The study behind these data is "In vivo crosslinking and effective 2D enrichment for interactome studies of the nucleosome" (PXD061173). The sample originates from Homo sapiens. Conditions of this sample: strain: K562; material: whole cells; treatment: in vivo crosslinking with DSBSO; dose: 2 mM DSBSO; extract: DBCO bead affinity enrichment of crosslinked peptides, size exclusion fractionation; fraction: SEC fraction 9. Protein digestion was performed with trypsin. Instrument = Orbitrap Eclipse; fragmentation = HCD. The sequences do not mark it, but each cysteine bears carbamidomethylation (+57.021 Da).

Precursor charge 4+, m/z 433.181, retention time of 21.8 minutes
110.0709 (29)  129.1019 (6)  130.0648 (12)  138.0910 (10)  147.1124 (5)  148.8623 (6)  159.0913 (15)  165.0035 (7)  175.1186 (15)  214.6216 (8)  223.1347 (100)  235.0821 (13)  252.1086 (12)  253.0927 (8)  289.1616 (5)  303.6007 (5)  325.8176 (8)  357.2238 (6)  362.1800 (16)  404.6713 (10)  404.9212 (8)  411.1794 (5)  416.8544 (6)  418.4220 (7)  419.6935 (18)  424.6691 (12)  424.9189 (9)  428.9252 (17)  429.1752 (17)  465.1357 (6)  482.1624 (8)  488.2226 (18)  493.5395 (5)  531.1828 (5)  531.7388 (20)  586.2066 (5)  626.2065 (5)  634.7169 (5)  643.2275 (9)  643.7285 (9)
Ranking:
  NHDDWSHDYDNRR (99%)
Elemental formula: C71H96N26O26 | Monoisotopic mass: 1728.6989 Da | Intensity explained: 80% | Cleavages seen: 9 of 12 | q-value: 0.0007 | Protein match: RNA-binding protein 7 (RBM7, Q9Y580) | Species: Homo sapiens | Residues whose order the peaks leave open: Y9-D10, N11-R12
Peak assignments: 175.12 (y1) | 223.13 (y3^2) | 362.18 (y5^2) | 419.69 (y6^2) | 488.22 (y7^2) | 325.82 (y7^3) | 531.74 (y8^2) | 416.85 (y9^3) | 493.54 (y11^3) | 404.67 (y12^4) | 252.11 (b2) | 482.16 (b4) | 643.23 (b10^2) | 214.62 (y3-17^2) | 411.18 (y6-17^2) | 235.08 (b2-17) | 465.14 (b4-17) | 634.72 (b10-17^2) | 428.93 (parent-17^4) | 253.09 (int HD) | 531.18 (int HDYD) | 110.07 (immonium H) | 159.09 (immonium W) | 404.92 (y12^4 13C) | 429.18 (parent-17^4 13C) | 643.73 (b10^2 13C)